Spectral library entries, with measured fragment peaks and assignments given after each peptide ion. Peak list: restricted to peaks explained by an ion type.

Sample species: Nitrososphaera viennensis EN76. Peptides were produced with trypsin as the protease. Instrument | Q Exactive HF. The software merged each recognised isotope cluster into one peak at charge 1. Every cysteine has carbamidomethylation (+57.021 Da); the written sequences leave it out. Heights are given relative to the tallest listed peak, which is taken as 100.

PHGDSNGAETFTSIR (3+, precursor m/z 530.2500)
#1 [120.081] 50 (imm. F)
#2 [175.119] 23 (y1)
#3 [235.119] 22 (b2)
#4 [375.235] 35 (y3)
#5 [476.283] 100 (y4)
#6 [623.351] 85 (y5)
#7 [648.237] 37 (b7-NH3)
#8 [665.263] 95 (b7)
#9 [724.398] 90 (y6)
#10 [736.300] 42 (b8)
#11 [835.431] 35 (y7-H2O)
#12 [853.441] 72 (y7)
#13 [865.343] 23 (b9)
ID confidence: confident, 99%